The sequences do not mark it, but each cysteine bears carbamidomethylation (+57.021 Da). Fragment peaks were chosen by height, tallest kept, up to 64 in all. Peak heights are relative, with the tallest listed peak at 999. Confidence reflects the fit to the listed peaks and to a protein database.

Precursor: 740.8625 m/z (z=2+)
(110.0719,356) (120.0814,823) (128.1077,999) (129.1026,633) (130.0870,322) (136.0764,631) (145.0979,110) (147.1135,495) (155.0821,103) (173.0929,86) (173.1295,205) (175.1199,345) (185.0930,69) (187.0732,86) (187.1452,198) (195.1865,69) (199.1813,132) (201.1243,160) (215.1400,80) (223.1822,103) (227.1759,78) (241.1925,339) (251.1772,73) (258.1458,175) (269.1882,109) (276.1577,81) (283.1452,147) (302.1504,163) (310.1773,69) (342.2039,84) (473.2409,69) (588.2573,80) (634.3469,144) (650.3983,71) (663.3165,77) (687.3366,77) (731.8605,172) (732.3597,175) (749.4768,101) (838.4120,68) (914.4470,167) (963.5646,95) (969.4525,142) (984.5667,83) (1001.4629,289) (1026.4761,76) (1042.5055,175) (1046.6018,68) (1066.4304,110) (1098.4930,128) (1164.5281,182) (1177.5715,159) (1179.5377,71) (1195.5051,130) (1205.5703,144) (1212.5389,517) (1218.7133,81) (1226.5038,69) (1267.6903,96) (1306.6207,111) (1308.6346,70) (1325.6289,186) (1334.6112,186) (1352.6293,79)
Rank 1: [+42.0106]-ILNEMRDQYEK [0.80]
Marked peaks: 128.1077 = a(1), 129.1026 = y(1)-H2O, 136.0764 = immonium Y, 1212.5389 = y(9), 147.1135 = y(1), 241.1925 = a(2), 130.0870 = y(1)-NH3, 1325.6289 = y(10), 1334.6112 = b(10), 258.1458 = y(2)-H2O, 1042.5055 = b(8), 732.3597 = prec-H2O++ 13C, 731.8605 = prec-H2O++, 914.4470 = b(7), 1177.5715 = a(9), 1205.5703 = b(9), 969.4525 = y(7), 1195.5051 = y(9)-NH3, 1098.4930 = y(8), 1306.6207 = a(10), 269.1882 = b(2), 276.1577 = y(2), 663.3165 = y(10)++, 251.1772 = b(2)-H2O, 838.4120 = y(6)

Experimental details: Sample source (organism): Homo sapiens. Recorded for this sample: material: integrin adhesion complexes from keratinocytes; time: 72 h culture; extract: DTBP-crosslinked integrin adhesion complex isolation, in-gel trypsin digestion. Digestion: trypsin. These spectra were measured on Q Exactive HF.